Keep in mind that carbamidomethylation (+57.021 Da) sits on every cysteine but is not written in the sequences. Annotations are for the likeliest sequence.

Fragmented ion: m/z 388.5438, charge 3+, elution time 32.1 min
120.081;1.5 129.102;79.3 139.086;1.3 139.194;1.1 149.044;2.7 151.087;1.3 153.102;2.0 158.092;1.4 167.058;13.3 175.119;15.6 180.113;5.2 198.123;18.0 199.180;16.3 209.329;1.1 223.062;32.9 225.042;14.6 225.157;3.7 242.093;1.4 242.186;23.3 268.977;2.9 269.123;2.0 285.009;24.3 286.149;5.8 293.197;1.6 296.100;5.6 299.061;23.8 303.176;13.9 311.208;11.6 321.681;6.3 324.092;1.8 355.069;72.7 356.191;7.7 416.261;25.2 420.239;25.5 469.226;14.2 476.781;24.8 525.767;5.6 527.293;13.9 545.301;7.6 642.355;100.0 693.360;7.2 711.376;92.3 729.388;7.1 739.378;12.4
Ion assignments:
175.119  y1
303.176  y2
416.261  y3
545.301  y4
642.355  y5
321.681  y5++
469.226  y7++
525.767  y8++
158.092  y1-NH3
286.149  y2-NH3
527.293  y4-H2O
711.376  y6-H3PO4
356.191  y6-H3PO4++
420.239  y7-H3PO4++
476.781  y8-H3PO4++
199.180  a2
242.186  internal LK
296.100  internal KS[+79.9663]
Matches:
1. ILKS[+79.9663]PEIQR (0.99)
Mods: phosphorylation on S4
Monoisotopic mass: 1162.6111 Da
Bonds covered: 7 of 8
Protein's organism: Homo sapiens
Measured neutral mass: 1162.610 Da

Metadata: Source species: Homo sapiens. The proteins were cleaved with trypsin. Instrument used: Q Exactive Plus.